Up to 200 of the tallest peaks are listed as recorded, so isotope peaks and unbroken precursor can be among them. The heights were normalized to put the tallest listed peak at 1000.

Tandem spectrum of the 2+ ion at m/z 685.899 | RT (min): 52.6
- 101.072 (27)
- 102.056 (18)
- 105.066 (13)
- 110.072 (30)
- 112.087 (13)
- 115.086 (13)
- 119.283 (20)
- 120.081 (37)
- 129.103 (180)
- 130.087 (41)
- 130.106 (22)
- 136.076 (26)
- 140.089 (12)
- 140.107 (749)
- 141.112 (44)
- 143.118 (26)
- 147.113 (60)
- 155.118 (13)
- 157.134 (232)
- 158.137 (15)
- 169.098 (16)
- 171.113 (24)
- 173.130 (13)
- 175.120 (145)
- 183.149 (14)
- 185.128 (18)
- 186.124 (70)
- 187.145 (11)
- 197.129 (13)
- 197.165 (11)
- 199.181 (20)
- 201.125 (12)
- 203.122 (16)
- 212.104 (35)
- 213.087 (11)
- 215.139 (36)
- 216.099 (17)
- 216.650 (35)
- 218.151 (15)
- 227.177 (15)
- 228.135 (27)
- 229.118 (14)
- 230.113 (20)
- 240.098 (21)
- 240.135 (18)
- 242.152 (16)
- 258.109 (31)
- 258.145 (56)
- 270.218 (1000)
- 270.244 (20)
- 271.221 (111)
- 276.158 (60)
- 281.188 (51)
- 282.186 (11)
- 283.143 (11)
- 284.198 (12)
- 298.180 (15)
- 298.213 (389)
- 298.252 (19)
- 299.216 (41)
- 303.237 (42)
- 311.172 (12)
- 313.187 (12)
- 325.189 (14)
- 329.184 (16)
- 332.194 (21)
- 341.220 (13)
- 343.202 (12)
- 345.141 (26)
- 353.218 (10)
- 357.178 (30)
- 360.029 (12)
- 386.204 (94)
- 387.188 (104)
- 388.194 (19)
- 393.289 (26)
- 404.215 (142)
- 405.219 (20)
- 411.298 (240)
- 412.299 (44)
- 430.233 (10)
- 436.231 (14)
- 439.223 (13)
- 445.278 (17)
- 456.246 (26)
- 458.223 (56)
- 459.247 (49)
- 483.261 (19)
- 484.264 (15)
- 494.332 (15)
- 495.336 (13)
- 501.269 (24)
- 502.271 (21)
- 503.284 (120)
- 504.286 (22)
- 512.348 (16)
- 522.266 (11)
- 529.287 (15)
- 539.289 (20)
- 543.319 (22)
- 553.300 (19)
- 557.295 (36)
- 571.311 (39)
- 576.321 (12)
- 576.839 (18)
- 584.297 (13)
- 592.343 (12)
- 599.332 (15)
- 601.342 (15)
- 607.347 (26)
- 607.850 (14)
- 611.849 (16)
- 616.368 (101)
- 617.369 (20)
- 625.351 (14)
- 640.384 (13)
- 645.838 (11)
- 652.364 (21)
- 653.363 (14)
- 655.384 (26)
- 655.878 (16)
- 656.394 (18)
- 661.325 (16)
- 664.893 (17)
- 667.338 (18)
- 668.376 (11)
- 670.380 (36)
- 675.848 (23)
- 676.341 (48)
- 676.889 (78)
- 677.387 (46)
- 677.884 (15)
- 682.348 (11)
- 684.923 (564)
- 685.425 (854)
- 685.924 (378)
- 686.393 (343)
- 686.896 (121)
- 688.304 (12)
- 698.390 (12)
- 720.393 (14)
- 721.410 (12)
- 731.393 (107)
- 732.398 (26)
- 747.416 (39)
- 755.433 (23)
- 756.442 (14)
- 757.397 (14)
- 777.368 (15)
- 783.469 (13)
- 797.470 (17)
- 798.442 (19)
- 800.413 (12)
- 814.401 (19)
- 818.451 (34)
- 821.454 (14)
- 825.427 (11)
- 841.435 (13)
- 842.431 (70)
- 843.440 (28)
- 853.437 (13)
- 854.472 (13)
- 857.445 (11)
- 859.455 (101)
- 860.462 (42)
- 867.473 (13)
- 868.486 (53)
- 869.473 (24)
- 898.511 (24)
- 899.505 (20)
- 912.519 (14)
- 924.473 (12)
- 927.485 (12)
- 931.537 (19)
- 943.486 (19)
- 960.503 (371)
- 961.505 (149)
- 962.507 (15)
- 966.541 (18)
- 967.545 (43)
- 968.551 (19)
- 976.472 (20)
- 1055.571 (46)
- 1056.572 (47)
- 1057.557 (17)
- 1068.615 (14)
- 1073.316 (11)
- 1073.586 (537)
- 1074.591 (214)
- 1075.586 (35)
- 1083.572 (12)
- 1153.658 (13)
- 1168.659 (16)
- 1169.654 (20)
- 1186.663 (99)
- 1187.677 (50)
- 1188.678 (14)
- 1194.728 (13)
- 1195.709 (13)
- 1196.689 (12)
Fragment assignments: 147.11 y1 +K, 276.16 y2 +E, 404.22 y3 +Q, 503.28 y4 +V, 616.37 y5 +L, 731.39 y6 +D, 859.46 y7 +Q, 430.23 y7++, 960.50 y8 +T, 1073.59 y9 +I, 1186.66 y10 +L, 298.21 b2 +K(prop)L, 411.30 b3 +I, 512.35 b4 +T, 755.43 b6 +QD, 129.10 y1-H2O, 130.09 y1-NH3, 258.15 y2-H2O, 386.20 y3-H2O, 387.19 y3-NH3, 842.43 y7-NH3, 1055.57 y9-H2O, 1168.66 y10-H2O, 1169.65 y10-NH3, 281.19 b2-NH3, 393.29 b3-H2O, 494.33 b4-H2O, 157.13 a1, 270.22 a2, 676.89 prec-H2O++, 187.15 internal IT-CO, 197.13 internal IT-H2O, 199.18 internal LI-CO, 201.13 internal DL-CO, 212.10 internal TQ-H2O, 215.14 internal IT, 227.18 internal LI, 228.14 internal VQ, 229.12 internal DL, 230.11 internal TQ, 240.10 internal QE-H2O, 258.11 internal QE, 341.22 internal LVQ, 345.14 internal TQD, 357.18 internal QDL, 456.25 internal QDLV, 458.22 internal ITQD, 101.07 imm. Q, 102.06 imm. E, 130.11 y1-H2O M+1, 158.14 a1 M+1, 271.22 a2 M+1, 299.22 b2 M+1, 388.19 y3-NH3 M+1, 405.22 y3 M+1, 412.30 b3 M+1, 504.29 y4 M+1, 617.37 y5 M+1, 677.39 prec-H2O++ M+1, 677.88 prec-H2O++ M+2, 732.40 y6 M+1, 756.44 b6 M+1, 843.44 y7-NH3 M+1, 860.46 y7 M+1, 961.51 y8 M+1, 962.51 y8 M+2, 1056.57 y9-H2O M+1, 1074.59 y9 M+1, 1075.59 y9 M+2, 1187.68 y10 M+1, 1188.68 y10 M+2
Best candidate: K(prop)LITQDLVQEK
How sure: highly likely
Competing matches: K(prop)LLTQDLVQEK (less likely)
Theoretical neutral mass: 1369.7817 Da
Observed mass: 1369.783 Da
Order not shown by the fragments: none

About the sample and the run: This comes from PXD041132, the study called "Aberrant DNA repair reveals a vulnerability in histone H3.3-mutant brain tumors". In terms of species, the sample is from Homo sapiens. The protease used was trypsin. How were the spectra acquired? On Q Exactive HF, using HCD.